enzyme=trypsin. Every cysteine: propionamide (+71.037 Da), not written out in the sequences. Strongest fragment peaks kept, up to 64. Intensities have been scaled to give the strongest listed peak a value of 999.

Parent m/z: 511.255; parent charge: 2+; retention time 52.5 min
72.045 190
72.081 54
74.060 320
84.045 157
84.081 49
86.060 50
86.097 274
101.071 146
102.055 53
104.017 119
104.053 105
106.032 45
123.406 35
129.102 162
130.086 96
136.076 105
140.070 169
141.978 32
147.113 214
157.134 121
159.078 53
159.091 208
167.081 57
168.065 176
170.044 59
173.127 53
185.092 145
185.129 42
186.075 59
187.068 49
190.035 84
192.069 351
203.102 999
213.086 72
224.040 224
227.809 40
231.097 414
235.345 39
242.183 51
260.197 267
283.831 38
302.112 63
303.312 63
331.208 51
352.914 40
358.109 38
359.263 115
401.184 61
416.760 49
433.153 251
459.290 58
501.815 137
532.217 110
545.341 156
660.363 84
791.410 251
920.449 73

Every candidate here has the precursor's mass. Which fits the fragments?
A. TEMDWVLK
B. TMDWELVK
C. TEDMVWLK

It's A: TEMDWVLK.

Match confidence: 99%
Fragment annotation: 72.081 (Imm-V); 74.060 (a1); 84.045 (Imm-E-H2O); 84.081 (Imm-K-NH3); 86.097 (Imm-L/I); 102.055 (Imm-E); 104.053 (Imm-M); 129.102 (y1-H2O); 130.086 (y1-NH3); 147.113 (y1); 159.091 (Imm-W); 203.102 (a2); 213.086 (b2-H2O); 231.097 (b2); 242.183 (y2-H2O); 260.197 (y2); 302.112 (internal-DW); 359.263 (y3); 433.153 (internal-MDW); 532.217 (internal-MDWV); 545.341 (y4); 660.363 (y5); 791.410 (y6); 920.449 (y7)